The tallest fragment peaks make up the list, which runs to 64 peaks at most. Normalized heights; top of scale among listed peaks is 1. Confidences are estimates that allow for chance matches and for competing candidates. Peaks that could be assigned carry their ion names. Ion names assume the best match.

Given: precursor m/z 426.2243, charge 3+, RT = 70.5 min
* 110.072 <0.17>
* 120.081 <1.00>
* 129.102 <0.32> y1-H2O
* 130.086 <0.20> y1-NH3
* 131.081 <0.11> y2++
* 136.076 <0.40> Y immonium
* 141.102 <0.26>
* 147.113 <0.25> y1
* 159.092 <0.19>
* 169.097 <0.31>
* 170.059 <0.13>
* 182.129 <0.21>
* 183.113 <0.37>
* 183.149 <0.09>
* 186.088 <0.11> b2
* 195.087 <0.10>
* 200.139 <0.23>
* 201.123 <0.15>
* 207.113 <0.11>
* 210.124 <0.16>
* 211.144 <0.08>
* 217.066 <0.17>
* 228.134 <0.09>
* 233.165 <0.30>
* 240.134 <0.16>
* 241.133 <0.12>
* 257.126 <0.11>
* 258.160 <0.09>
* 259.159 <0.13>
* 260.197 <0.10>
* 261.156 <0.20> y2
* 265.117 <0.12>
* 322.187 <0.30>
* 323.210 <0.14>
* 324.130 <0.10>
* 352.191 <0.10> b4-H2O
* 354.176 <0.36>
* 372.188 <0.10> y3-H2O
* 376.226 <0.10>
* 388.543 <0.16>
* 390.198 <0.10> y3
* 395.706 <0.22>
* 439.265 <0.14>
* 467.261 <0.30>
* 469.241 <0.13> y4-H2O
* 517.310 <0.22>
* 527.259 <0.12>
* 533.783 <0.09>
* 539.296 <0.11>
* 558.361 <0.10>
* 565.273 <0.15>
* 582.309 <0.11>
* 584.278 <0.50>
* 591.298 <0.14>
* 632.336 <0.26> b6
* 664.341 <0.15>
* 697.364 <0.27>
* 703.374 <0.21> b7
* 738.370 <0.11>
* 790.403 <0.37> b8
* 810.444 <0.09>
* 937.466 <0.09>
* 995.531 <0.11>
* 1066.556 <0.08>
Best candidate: QGLAVYASPENK 80%
Neutral mass: 1275.651 Da

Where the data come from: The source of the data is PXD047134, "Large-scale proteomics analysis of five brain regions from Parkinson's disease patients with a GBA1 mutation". The sample was obtained from Homo sapiens. Experimental condition: material: brain tissue; clinical group: idiopathic Parkinson's disease. Digestion enzyme: trypsin. Data were collected with HCD fragmentation on Q Exactive HF.